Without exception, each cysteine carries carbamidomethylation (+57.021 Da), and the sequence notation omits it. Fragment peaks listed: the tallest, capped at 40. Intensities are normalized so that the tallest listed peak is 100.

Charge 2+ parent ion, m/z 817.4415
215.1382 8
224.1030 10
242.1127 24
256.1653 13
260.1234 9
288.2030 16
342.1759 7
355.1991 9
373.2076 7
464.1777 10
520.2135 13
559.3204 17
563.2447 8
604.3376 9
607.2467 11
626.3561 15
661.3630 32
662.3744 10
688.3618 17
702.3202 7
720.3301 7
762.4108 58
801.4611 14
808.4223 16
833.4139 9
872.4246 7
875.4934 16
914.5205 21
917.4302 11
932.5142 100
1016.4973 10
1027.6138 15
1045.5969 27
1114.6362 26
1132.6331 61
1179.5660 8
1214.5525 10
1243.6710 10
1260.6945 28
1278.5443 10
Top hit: GTTLQSLGLTGGSATIR via the M+1 peak
Est. probability: 0.80
Lower-ranked matches: GTTLQ[+0.9840]SLGLTGGSATIR (prob. 0.05)
Either deamidation, or the instrument picked a heavier isotope.
Protein: Tether containing UBX domain for GLUT4 (ASPSCR1, Q9BZE9)
Ion assignments (first sequence): {"y2 +IR": 288.2030, "y6": 604.3376, "y7 +G": 661.3630, "y8 +T": 762.4108, "y9 +L": 875.4934, "y10 +G": 932.5142, "y11 +L": 1045.5969, "y12 +S": 1132.6331, "y13 +Q": 1260.6945, "b3 +GTT": 260.1234, "b4 +L": 373.2076, "y13-17": 1243.6710, "b3-18": 242.1127, "b4-18": 355.1991, "internal TL": 215.1382}

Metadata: The sample was obtained from Homo sapiens. Experimental condition: material: cell lysate tryptic digest; method: 1D RP UHPLC-MS/MS, 240 min gradient. The proteins had been digested by trypsin. Precursors were fragmented using HCD.